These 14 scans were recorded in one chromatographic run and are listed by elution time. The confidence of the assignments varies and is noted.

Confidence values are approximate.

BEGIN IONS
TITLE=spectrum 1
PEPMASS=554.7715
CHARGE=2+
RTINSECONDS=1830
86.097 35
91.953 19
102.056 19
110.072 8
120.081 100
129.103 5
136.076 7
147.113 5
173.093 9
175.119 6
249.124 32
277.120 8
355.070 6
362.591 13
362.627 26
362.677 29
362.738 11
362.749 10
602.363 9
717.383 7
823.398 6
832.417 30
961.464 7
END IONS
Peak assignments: y1+ +K (147.113); y5+ (602.363); y6+ +D (717.383); y7+ +D (832.417); y8+ +E (961.464); b2+ +FE (277.120); y1-H2O+ (129.103); a2+ (249.124); imm. E (102.056); imm. F (120.081)
Suggested sequence: FEDDKNNVK
Confidence: 99%
Mods: none
Organism: Dictyostelium discoideum

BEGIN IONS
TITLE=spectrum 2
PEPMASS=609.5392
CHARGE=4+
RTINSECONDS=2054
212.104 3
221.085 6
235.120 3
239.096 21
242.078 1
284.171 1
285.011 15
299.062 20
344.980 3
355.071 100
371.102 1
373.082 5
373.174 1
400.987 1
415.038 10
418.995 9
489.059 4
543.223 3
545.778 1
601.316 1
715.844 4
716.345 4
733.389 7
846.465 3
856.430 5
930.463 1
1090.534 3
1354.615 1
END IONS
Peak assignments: y2+ +HK (284.171); y7+ (856.430); y9+ +PH (1090.534); y9++ (545.778); y13++ (715.844); b5-NH3+ (543.223); y13++ M+1 (716.345)
Suggested sequence: GPNYQPNSFGGPEPHPEFAQHK
Confidence: 60%

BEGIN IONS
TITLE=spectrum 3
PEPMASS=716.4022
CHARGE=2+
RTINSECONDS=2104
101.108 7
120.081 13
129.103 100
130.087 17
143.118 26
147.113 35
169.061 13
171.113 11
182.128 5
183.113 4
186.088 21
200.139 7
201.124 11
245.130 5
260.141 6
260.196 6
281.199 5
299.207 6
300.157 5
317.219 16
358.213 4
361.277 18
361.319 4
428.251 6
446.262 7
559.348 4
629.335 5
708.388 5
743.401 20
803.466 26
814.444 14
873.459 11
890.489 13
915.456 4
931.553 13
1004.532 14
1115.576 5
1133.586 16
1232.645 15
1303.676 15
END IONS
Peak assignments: y1+ +K (147.113); y2+ +L (260.196); y3+ +G (317.219); y4+ +E (446.262); y5+ +I (559.348); y7+ +PF (803.466); y8+ +S (890.489); y9+ +N (1004.532); y10+ +E (1133.586); y11+ +V (1232.645); y12+ +A (1303.676); b2+ +KA (200.139); b3+ +V (299.207); b4+ +E (428.251); b6+ +NS (629.335); b8+ +PF (873.459); b10+ +IE (1115.576); y1-H2O+ (129.103); y1-NH3+ (130.087); b2-H2O+ (182.128); b2-NH3+ (183.113); b3-H2O+ (281.199); a1+ (101.108); AV-CO internal (143.118); AV internal (171.113); PF internal (245.130); AVE internal (300.157); PFI internal (358.213); imm. F (120.081)
Suggested sequence: KAVENSPFIEGLK
Confidence: 99%
Mods: none
Organism: Dictyostelium discoideum

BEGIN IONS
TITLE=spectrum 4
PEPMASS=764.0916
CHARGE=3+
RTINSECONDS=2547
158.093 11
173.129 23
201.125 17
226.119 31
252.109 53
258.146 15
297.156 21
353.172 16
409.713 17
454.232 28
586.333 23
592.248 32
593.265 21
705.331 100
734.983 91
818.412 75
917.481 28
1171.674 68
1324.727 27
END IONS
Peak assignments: y11+ (1171.674); y11++ (586.333); b2+ +HN (252.109); b6+ (592.248); b7+ +I (705.331); b7++ (353.172); b8+ +L (818.412); b8++ (409.713); b9+ +V (917.481); VT-CO internal (173.129); VT internal (201.125); PQ internal (226.119); AVS internal (258.146); PQA internal (297.156); PDGAI internal (454.232)
Suggested sequence: HNPDGAILVTTPQAVSISDVKK
Confidence: 90%
Mods: none
Organism: Dictyostelium discoideum

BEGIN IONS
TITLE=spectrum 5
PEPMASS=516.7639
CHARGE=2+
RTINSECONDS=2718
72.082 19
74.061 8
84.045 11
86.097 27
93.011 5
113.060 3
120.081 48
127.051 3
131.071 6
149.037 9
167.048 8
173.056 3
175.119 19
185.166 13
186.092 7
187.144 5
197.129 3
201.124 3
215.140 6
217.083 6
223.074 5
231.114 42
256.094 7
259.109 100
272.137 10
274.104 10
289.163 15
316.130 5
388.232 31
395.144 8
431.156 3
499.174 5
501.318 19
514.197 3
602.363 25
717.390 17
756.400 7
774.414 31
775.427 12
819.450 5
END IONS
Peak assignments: y1+ +R (175.119); y2+ +N (289.163); y6+ (774.414); b2+ +[-17.0265]-QF (259.109); y2-NH3+ (272.137); y6-H2O+ (756.400); a1+ (84.045); a2+ (231.114); imm. L/I (86.097); imm. F (120.081)
Suggested sequence: [-17.0265]-QFEKDLNR
Confidence: 90%
Mods: cyclisation to pyroglutamate on the N-terminus
Organism: Dictyostelium discoideum

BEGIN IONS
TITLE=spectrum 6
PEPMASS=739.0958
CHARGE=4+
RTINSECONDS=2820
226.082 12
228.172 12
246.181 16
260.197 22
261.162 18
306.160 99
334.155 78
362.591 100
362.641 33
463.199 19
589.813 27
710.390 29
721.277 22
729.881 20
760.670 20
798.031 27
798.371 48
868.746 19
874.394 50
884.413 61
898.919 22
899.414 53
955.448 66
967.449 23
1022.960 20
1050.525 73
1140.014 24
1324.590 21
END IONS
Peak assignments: y2+ +LK (260.197); y8+ (884.413); y9+ +A (955.448); y17++ (898.919); y18++ +H (967.449); y21++ +SEE (1140.014); y22+++ +I (798.031); b2+ +FW (334.155); b3+ +E (463.199); y19-H2O++ (1022.960); a2+ (306.160); y22+++ M+1 (798.371)
Suggested sequence: FWEVISEEHGIQSDGFHAGGEDEHLK
Confidence: 90%
Mods: none
Organism: Dictyostelium discoideum

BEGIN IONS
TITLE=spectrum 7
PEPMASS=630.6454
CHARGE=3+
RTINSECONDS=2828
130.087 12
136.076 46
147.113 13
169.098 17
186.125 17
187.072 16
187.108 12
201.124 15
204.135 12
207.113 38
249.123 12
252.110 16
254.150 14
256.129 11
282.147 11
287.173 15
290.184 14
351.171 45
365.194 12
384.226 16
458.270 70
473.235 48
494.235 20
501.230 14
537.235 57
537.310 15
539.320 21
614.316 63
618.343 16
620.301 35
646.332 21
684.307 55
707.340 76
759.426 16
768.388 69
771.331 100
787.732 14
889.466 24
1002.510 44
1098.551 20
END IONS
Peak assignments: y1+ +K (147.113); y2+ +G (204.135); y3+ +M[+15.9949] (351.171); y5+ +AD (537.235); y6+ +F (684.307); y7+ +S (771.331); b2+ +EG (187.072); y1-NH3+ (130.087); y2-H2O+ (186.125); y2-NH3+ (187.108); y3-CH4SO+ (287.173); y5-CH4SO+ (473.235); y6-CH4SO+ (620.301); y7-CH4SO+ (707.340); b3-H2O+ (282.147); b6-H2O+ (646.332); b9-H2O+ (1002.510); INH internal (365.194); NHIE internal (494.235)
Suggested sequence: EGIINHIENVSFADM[+15.9949]GK
Confidence: 90%
Mods: oxidation on M15

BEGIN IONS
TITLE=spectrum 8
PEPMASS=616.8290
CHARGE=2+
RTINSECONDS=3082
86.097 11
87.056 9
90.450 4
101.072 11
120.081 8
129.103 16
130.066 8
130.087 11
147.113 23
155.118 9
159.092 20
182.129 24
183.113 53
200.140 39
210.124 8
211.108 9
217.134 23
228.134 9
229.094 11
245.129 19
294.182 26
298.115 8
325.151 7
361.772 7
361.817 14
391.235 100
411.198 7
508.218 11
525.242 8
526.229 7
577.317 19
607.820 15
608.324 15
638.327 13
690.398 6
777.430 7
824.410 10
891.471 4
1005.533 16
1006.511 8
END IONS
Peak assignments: y1+ +K (147.113); y2+ +F (294.182); y3+ +P (391.235); y4+ +W (577.317); y5+ +L (690.398); y6+ +S (777.430); y7+ +N (891.471); b2+ +QV (228.134); y1-H2O+ (129.103); y1-NH3+ (130.087); b2-H2O+ (210.124); b2-NH3+ (211.108); b3-NH3+ (325.151); b5-H2O+ (525.242); b5-NH3+ (526.229); b6-H2O+ (638.327); b7-H2O+ (824.410); a1+ (101.072); a2+ (200.140); precursor-H2O++ (607.820); PF-CO internal (217.134); NN internal (229.094); PF internal (245.129); imm. L/I (86.097); imm. N (87.056); imm. F (120.081); imm. W (159.092); precursor-H2O++ M+1 (608.324)
Suggested sequence: QVNNSLWPFK
Confidence: 99%
Mods: none
Organism: Dictyostelium discoideum

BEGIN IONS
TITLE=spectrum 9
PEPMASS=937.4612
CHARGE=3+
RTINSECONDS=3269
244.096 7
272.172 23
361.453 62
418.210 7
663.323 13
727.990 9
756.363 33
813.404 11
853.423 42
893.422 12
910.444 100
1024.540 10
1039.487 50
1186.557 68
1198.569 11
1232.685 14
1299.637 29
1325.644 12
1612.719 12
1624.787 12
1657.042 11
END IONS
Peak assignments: y2+ +PR (272.172); y6+ (756.363); y7+ +P (853.423); y8+ +G (910.444); y9+ +E (1039.487); y10+ +F (1186.557); y11+ +L (1299.637); b10+ (1024.540); b13+ +GDE (1325.644); b13++ (663.323); b15+ +WL (1624.787); y3-NH3+ (418.210); y8-NH3+ (893.422); AGD internal (244.096)
Suggested sequence: ADKTTVSHIAGDEWLFEGPGTYYPR
Confidence: 90%
Mods: none
Organism: Dictyostelium discoideum

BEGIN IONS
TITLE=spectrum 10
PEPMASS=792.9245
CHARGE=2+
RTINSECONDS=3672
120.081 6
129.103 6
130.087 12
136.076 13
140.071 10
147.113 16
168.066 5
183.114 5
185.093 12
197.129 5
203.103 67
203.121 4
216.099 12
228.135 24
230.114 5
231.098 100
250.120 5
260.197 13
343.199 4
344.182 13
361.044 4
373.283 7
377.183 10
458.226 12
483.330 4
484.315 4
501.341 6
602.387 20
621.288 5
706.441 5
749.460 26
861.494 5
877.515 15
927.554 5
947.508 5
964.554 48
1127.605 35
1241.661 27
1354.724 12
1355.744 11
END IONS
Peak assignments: y1+ +K (147.113); y2+ +L (260.197); y3+ +L (373.283); y4+ +Q (501.341); y5+ +T (602.387); y6+ +F (749.460); y7+ +Q (877.515); y8+ +S (964.554); y9+ +Y (1127.605); y10+ +N (1241.661); b2+ +TE (231.098); b3+ +L (344.182); b4+ +N (458.226); b5+ +Y (621.288); y1-H2O+ (129.103); y1-NH3+ (130.087); y4-H2O+ (483.330); y4-NH3+ (484.315); a2+ (203.103); SQ internal (216.099); LN internal (228.135); TQ internal (230.114); TQL internal (343.199); QFT internal (377.183); imm. F (120.081); imm. Y (136.076)
Suggested sequence: TELNYSQFTQLLK
Confidence: 99%
Mods: none
Organism: Dictyostelium discoideum

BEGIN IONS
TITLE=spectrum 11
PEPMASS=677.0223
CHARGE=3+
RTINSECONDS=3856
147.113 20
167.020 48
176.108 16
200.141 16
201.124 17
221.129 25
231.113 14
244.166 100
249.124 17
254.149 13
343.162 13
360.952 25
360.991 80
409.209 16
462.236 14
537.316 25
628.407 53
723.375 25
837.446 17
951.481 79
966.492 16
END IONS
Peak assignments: y1+ +K (147.113); y2+ +P (244.166); y6+ (628.407); b2+ +FT (249.124); b2-H2O+ (231.113); a2+ (221.129)
Suggested sequence: FTTFSIDM[+15.9949]TGGNIGITIPK
Confidence: 90%
Mods: oxidation on M8
Organism: Dictyostelium discoideum

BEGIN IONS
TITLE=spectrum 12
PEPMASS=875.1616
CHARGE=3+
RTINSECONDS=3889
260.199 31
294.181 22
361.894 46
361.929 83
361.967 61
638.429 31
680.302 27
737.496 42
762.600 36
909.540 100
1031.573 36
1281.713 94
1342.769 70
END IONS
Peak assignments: y2+ +KL (260.199); y9+ (1031.573); y12+ +PTI (1342.769); b6+ (638.429); b7+ +V (737.496); b9+ +GD (909.540); b13+ (1281.713)
Suggested sequence: KPTLVVVGDVSDAPTIESVQSQLKL
Confidence: 90%
Mods: none
Organism: Dictyostelium discoideum

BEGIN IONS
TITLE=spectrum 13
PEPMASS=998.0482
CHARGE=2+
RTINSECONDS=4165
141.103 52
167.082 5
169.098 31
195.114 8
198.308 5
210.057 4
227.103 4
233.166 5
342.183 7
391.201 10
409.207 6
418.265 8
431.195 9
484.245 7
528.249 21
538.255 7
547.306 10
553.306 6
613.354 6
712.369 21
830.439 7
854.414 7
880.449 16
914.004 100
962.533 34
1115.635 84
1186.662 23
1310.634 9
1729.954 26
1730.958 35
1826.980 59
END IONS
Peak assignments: y4+ (418.265); y5+ +E (547.306); y11+ (1115.635); y12+ +A (1186.662); y17+ (1729.954); y18+ +P (1826.980); y18++ (914.004); y19++ +P (962.533); b2+ +AP (169.098); b9+ (880.449); a2+ (141.103); PP internal (195.114); PPF internal (342.183); PFAD internal (431.195); PPFAD internal (528.249); y17+ M+1 (1730.958)
Suggested sequence: APPPFADLAPSASILETGIK
Confidence: 90%
Mods: none
Organism: Dictyostelium discoideum

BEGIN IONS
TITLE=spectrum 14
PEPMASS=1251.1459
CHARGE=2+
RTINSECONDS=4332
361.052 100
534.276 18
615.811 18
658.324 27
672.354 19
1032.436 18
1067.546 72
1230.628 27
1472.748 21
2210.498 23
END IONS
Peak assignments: b6+ (658.324); b10+ (1067.546); b10++ (534.276); b11+ +Y (1230.628); b11++ (615.811); b12++ +L (672.354); b13+ +E (1472.748)
Suggested sequence: SAIRDDNPVVYLESELLYNYK
Confidence: 90%
Mods: none
Organism: Dictyostelium discoideum

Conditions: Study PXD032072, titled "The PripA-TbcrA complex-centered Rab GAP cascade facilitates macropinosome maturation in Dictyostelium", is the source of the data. organism=Dictyostelium discoideum. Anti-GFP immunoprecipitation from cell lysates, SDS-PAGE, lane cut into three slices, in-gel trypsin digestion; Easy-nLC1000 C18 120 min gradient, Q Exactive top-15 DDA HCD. Proteins were cut into peptides with trypsin. The instrument in this experiment was Q Exactive; ions were fragmented by HCD.